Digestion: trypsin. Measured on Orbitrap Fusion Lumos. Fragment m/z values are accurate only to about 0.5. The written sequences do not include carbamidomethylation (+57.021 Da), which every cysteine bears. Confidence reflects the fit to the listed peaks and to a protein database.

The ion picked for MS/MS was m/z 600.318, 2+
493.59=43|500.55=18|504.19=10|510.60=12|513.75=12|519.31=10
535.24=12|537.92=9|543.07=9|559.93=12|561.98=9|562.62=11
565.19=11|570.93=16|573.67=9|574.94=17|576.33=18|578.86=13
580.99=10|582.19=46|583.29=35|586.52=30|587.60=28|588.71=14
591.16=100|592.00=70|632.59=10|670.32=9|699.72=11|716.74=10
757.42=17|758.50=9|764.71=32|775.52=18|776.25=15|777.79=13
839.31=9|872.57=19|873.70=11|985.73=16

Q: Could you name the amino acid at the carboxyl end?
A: Lysine [K].

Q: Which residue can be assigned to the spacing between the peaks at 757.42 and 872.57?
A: Taking the difference yields 115.15, in agreement with aspartate (D), residue mass 115.03.

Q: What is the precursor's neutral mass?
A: The value is 1198.621 Da, the product of (m/z − 1.00728) and 2.

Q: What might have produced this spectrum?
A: DVIDGNPQTLK
Assignment confidence: 0.99
Could also be: none close

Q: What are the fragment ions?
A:
493.59	y9++
500.55	b5+
543.07	y10++
586.52	y5+
591.16	prec-H2O++
757.42	y7+
758.50	y7+ 13C
872.57	y8+
873.70	y8+ 13C
985.73	y9+

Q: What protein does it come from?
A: phosphoenolpyruvate carboxylase (SELMODRAFT_447920, D8T3J3), residues 799 to 809 (shared; other genes: 1).

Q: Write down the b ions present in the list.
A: b5.

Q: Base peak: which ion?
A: The ion at m/z 591.16 is prec-H2O++, corresponding to the whole peptide after loss of water.

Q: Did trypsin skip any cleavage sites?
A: No missed sites.